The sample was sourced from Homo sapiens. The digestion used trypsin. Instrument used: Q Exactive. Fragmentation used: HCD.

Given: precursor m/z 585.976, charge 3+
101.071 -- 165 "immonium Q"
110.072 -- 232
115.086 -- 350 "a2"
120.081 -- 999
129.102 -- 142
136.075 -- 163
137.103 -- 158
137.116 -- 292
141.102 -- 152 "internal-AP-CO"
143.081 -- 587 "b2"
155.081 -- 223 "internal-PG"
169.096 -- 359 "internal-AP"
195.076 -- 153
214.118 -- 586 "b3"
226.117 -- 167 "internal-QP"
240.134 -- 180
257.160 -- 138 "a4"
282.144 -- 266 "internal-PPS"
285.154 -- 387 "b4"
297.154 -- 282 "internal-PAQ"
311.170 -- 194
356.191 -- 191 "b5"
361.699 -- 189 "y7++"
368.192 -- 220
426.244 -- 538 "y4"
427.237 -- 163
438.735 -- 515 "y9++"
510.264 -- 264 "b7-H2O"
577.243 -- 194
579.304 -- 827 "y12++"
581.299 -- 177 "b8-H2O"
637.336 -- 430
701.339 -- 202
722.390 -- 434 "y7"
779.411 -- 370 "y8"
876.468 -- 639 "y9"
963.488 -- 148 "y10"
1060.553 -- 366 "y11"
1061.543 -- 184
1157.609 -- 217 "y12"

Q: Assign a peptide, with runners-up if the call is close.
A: AAAAAATAPPSPGPAQPGPR
How sure: 99%

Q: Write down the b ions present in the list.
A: b2, b3, b4 and b5.

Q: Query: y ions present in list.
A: y4, y7, y8, y9, y10, y11 and y12.

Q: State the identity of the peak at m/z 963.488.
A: m/z 963.488, ion y10, the last 10 residues (SPGPAQPGPR), charge 1+.